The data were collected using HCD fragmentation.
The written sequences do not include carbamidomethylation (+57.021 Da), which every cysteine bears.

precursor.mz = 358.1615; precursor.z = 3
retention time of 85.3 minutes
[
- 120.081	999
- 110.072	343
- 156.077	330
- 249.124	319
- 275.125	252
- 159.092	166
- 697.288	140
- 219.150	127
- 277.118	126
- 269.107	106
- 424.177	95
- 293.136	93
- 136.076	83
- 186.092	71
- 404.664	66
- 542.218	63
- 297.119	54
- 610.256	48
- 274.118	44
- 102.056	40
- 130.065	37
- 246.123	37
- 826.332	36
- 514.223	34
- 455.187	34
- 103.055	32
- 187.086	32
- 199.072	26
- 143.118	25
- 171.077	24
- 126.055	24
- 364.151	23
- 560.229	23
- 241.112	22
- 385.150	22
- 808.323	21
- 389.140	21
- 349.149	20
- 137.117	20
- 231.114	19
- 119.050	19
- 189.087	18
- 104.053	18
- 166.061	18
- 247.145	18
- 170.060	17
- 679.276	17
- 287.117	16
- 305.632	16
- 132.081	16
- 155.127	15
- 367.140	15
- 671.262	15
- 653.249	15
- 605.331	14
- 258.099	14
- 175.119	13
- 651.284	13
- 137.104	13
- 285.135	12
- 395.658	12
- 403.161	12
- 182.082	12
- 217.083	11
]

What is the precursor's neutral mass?
1071.463 Da, obtained as 3 × (m/z − 1.00728).

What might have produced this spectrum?
1) VFESWMHH, probability 99%

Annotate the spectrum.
{"102.056": "imm E", "104.053": "imm M", "110.072": "imm H", "120.081": "imm F", "156.077": "y1", "159.092": "imm W", "189.087": "int(ES-CO)", "199.072": "int(ES-H2O)", "217.083": "int(ES)", "219.150": "a2", "241.112": "int(MH-CO)", "246.123": "int(SW-CO)", "247.145": "b2", "249.124": "int(FE-CO)", "269.107": "int(MH)", "274.118": "int(SW)", "275.125": "y2-H2O", "277.118": "int(FE)", "293.136": "y2", "305.632": "y4²⁺", "349.149": "y5²⁺", "364.151": "int(FES)", "385.150": "int(ESW-H2O)", "403.161": "int(ESW)", "404.664": "y6-H2O²⁺", "424.177": "y3", "455.187": "int(WMH)", "542.218": "int(SWMH)", "610.256": "y4", "679.276": "y5-H2O", "697.288": "y5", "808.323": "y6-H2O", "826.332": "y6"}

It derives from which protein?
HLA class II histocompatibility antigen gamma chain (CD74, P04233), residues 180 to 187.

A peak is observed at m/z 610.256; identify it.
What appears at m/z 610.256 is y4, namely the last 4 residues (WMHH), charge 1+.

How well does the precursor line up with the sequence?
+2.8 ppm, based on a calculated m/z of 358.1605.